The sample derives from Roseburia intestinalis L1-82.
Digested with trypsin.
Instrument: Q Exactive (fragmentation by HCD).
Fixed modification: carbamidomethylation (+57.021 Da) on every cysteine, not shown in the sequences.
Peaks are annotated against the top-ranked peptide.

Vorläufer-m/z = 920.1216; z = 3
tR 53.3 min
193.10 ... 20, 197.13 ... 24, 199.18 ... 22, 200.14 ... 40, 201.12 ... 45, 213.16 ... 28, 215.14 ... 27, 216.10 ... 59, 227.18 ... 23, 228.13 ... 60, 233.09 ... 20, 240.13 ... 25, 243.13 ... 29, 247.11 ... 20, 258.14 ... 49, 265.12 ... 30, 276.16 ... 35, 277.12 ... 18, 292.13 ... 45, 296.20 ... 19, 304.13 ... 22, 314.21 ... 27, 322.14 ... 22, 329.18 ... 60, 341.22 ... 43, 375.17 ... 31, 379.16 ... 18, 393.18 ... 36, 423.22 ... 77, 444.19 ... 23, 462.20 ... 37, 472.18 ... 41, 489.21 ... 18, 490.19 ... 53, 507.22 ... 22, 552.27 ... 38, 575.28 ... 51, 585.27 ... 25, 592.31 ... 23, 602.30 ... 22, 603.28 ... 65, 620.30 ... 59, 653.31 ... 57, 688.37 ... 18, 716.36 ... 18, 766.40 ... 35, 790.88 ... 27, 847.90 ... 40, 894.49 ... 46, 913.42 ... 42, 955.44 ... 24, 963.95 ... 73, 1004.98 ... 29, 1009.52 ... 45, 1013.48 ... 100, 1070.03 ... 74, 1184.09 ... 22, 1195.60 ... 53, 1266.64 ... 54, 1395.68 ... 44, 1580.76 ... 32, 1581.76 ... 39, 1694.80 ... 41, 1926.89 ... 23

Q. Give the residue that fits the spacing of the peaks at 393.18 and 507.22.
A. The interval measures 114.04 and matches asparagine (N), residue mass 114.04.

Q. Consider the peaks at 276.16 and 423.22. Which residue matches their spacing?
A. They sit 147.06 apart, and that matches phenylalanine (F) (residue mass 147.07).

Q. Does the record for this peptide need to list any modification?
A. Nope.

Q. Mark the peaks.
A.
y2 276.16
y3 423.22
y4 552.27
y5 653.31
y6 766.40
y7 894.49
y8 1009.52
y9 1195.60
y10 1266.64
y11 1395.68
y13 1580.76
y13^2+ 790.88
y14 1694.80
y14^2+ 847.90
y15^2+ 913.42
y16 1926.89
y16^2+ 963.95
y17^2+ 1013.48
y18^2+ 1070.03
b3 292.13
b4 393.18
b5 507.22
b6 620.30
y2-H2O 258.14
y16-NH3^2+ 955.44
y17-NH3^2+ 1004.98
b4-H2O 375.17
b5-H2O 489.21
b5-NH3 490.19
b6-H2O 602.30
b6-NH3 603.28
b7-NH3 716.36
a6 592.31
LT-H2O internal 197.13
LI-CO internal 199.18
NL-CO internal 200.14
VT internal 201.12
IV internal 213.16
LT internal 215.14
TN internal 216.10
LI internal 227.18
NL internal 228.13
TM internal 233.09
YT-H2O internal 247.11
YT internal 265.12
EF internal 277.12
IVT-H2O internal 296.20
GYT-H2O internal 304.13
IVT internal 314.21
GYT internal 322.14
TNL internal 329.18
NLI internal 341.22
YTN internal 379.16
y13 isotope 1581.76

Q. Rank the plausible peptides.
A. AGYTNLIVTMNGQEAWDKLTEFEK
Confidence: very strong, 99%

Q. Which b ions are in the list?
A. b3, b4, b5 and b6.